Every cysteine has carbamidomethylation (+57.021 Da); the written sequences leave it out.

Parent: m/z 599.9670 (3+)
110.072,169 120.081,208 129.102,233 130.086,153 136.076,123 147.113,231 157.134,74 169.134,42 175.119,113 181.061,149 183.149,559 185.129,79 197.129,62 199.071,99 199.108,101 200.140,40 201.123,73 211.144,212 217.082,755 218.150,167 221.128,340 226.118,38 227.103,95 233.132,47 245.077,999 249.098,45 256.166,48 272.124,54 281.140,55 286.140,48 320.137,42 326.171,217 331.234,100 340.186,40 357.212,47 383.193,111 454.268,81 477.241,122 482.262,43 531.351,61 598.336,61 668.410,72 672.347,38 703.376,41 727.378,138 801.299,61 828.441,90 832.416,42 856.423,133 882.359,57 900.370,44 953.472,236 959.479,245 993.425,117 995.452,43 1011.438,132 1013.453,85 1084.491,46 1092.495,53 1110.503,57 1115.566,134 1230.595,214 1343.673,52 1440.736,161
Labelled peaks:
147.11 → y1 +K
218.15 → y2 +A
331.23 → y3 +L
531.35 → y5 +TV
668.41 → y6 +H
828.44 → y7 +C
959.48 → y8 +M
1115.57 → y10 +GV
1230.60 → y11 +D
1343.67 → y12 +L
672.35 → y12 2+
1440.74 → y13 +P
245.08 → b2 +DE
129.10 → y1-H2O
130.09 → y1-NH3
200.14 → y2-H2O
201.12 → y2-NH3
217.08 → a2
157.13 → internal LA-CO
183.15 → internal IP-CO
185.13 → internal LA
211.14 → internal IP
272.12 → internal DGV
286.14 → internal LDG
326.17 → internal PLD
340.19 → internal EIP
383.19 → internal PLDG
482.26 → internal PLDGV
110.07 → H immonium
Putative peptide: DEIPLDGVMCHTVLAK [99%]
PTMs: only the fixed ones | Formula: C77H128N20O25S2 | Calculated mass: 1796.8801 Da | Error: -0.5 ppm | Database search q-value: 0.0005 | Measured neutral mass: 1796.879 Da

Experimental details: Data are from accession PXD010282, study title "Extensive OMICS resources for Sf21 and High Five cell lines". Organisms in this study: Spodoptera frugiperda and Trichoplusia ni. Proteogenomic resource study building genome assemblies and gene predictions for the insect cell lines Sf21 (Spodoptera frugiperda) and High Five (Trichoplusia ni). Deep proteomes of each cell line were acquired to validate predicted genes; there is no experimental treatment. Experimental condition: strain: Sf21; material: cells; extract: tryptic peptides, high pH reversed-phase prefractionated; method: MaxQuant Andromeda peak list, HCD FTMS. The protease here was trypsin. Processing: isotope clusters collapsed and converted to charge 1; other peaks left as measured.